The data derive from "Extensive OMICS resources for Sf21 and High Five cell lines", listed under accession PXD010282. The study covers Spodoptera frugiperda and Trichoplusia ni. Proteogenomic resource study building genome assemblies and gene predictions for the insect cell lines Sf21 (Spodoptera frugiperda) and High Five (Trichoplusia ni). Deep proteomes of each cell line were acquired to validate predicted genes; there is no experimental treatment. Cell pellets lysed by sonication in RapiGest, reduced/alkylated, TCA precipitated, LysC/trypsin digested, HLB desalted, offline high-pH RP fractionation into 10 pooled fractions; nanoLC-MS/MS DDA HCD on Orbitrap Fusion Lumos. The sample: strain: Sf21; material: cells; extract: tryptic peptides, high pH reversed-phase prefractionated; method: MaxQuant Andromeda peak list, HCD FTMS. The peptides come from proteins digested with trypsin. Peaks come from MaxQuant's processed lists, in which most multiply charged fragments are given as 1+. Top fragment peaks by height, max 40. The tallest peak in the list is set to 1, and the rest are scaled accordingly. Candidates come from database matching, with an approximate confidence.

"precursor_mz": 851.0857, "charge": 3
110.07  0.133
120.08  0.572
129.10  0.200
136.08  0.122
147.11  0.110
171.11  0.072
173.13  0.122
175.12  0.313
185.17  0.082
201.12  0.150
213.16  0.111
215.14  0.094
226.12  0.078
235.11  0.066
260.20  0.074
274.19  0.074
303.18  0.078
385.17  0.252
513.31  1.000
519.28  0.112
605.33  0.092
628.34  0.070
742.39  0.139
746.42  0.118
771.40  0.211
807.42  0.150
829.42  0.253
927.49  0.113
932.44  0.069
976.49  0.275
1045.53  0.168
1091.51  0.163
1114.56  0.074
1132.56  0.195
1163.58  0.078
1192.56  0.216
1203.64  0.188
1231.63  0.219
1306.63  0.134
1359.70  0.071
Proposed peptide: ISFEIRPSDSVQTDFSNDPLQR - 99%
Mods: none | Theoretical neutral mass: 2550.2350 Da
Assignments:
* 120.08 = imm. F
* 173.13 = a(2)
* 175.12 = y(1)
* 201.12 = b(2)
* 235.11 = internal SF
* 303.18 = y(2)
* 513.31 = y(4)
* 628.34 = y(5)
* 742.39 = y(6)
* 746.42 = b(6)
* 829.42 = y(7)
* 976.49 = y(8)
* 1045.53 = b(9)
* 1091.51 = y(9)
* 1114.56 = b(10)-18
* 1132.56 = b(10)
* 1192.56 = y(10)
* 1203.64 = a(11)
* 1231.63 = b(11)
* 1359.70 = b(12)